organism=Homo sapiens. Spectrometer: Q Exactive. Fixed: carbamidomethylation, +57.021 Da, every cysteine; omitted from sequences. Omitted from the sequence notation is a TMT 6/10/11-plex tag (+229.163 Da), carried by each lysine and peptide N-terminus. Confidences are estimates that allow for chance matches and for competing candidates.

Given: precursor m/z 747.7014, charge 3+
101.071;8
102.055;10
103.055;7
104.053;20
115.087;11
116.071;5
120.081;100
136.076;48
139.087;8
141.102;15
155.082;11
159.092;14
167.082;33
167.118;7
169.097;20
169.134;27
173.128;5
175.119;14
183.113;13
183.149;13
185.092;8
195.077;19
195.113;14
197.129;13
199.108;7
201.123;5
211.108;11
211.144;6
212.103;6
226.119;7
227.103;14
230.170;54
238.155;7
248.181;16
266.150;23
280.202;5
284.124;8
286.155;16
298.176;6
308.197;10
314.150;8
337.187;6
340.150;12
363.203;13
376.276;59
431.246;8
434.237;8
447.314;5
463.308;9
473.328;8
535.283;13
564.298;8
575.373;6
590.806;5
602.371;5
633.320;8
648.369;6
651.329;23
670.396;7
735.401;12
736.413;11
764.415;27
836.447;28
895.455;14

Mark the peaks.
120.081 (imm. F), 230.170 (cleaved tag), 136.076 (imm. Y), 836.447 (y8), 764.415 (b5), 651.329 (b4), 104.053 (imm. M), 895.455 (b6), 175.119 (y1), 535.283 (y5), 735.401 (y7), 736.413 (a5), 633.320 (b4-H2O), 434.237 (y4), 564.298 (b3), 298.176 (int. PVT), 648.369 (y6)

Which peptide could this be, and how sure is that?
NGYSLMFS[Phospho]PVTSLTTASR, 98%

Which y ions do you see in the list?
y1, y4, y5, y6, y7 and y8.

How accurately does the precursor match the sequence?
The calculated m/z comes out at 747.6990, for an error of +3.2 ppm.